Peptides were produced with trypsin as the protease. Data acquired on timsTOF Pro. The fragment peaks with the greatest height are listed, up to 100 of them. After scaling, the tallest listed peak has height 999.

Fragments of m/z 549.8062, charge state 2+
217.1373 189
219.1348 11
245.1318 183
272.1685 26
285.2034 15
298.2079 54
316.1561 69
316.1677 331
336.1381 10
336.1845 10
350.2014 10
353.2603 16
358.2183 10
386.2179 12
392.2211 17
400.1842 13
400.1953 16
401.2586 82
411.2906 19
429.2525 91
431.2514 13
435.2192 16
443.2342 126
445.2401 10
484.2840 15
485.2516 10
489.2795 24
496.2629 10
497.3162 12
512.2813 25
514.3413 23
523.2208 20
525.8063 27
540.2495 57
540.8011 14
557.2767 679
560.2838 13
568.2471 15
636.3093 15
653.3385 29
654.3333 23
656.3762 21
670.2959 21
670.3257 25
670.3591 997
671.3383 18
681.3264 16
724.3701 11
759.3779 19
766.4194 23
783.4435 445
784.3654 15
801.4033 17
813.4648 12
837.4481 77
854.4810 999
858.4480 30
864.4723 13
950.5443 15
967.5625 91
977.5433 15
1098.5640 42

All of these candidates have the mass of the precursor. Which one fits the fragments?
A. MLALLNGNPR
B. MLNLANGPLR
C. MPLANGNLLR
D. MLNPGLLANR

MLALLNGNPR, listed as A. b and y ions matched: 14 for A, 4 for B, 2 for C and 4 for D.

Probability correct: 99%
Ion assignments:
  272.1685 y2
  386.2179 y3
  443.2342 y4
  557.2767 y5
  670.3591 y6
  783.4435 y7
  392.2211 y7(2+)
  854.4810 y8
  967.5625 y9
  484.2840 y9(2+)
  245.1318 b2
  316.1677 b3
  429.2525 b4
  656.3762 b6
  540.2495 y5-NH3
  653.3385 y6-NH3
  766.4194 y7-NH3
  837.4481 y8-NH3
  950.5443 y9-NH3
  217.1373 a2
  401.2586 a4
  540.8011 prec-H2O(2+)